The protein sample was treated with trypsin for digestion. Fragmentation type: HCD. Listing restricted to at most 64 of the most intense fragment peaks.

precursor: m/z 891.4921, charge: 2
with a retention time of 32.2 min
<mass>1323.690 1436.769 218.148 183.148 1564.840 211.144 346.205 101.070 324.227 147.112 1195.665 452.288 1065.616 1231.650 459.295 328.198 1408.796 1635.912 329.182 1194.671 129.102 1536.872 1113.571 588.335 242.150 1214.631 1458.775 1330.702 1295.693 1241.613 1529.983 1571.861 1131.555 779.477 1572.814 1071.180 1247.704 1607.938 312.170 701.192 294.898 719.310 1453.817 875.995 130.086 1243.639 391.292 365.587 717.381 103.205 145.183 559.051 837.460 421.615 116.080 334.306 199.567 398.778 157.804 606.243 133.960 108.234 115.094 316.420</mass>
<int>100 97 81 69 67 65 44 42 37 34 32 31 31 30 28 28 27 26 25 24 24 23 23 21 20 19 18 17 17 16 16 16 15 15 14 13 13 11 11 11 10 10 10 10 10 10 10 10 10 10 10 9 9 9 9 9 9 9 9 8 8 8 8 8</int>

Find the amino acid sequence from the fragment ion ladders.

Neutral mass 1780.970 Da (precursor m/z 891.4921, 2+).

y series, C-terminal residue first, counted from water plus a proton (19.018):
y1 147.112: +128.094 = K
y2 218.148: +71.036 = A
y3 346.205: +128.057 = Q
y4 459.295: +113.090 = L/I
y5 588.335: +129.040 = E
y6 717.381: +129.046 = E
y 1231.650: +514.269 = residues not identified by this step
y 1330.702: +99.052 = V
y 1458.775: +128.073 = Q
y 1571.861: +113.086 = L/I
From the last y ion to the intact peptide (MH+): 210.12 = residues not identified by this step

In the b series, reading runs from the N-terminus and begins at a proton (1.007):
b2 211.144: +210.137 = a gap, perhaps L/I + P
b3 324.227: +113.083 = L/I
b4 452.288: +128.061 = Q
b 1065.616: +613.328 = residues not identified by this step
b 1194.671: +129.055 = E
b 1564.840: +370.169 = residues not identified by this step
What remains between the final b ion and the whole peptide (MH+, less water)? 199.13 = a gap, perhaps A + K

The steps fix {210.137}LQV{514.269}EELQAK, where a mass stands for residues that they leave open. L = Leu or Ile.

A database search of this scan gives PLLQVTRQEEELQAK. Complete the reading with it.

Gap 210.137 -> PL (210.137)
Gap 514.269 -> TRQE (514.250)
Peptide mass: 1780.968 Da (calculated).

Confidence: 99%
Assigned peaks:
101.070  imm. Q
129.102  y1-H2O
130.086  y1-NH3
147.112  y1
183.148  a2
211.144  b2
218.148  y2
242.150  LQ internal
324.227  b3
328.198  y3-H2O
329.182  y3-NH3
346.205  y3
452.288  b4
459.295  y4
588.335  y5
717.381  y6
1065.616  b9
1113.571  y9-NH3
1194.671  b10
1195.665  b10 isotope
1231.650  y10
1295.693  a11
1323.690  b11
1330.702  y11
1436.769  b12
1458.775  y12
1564.840  b13
1571.861  y13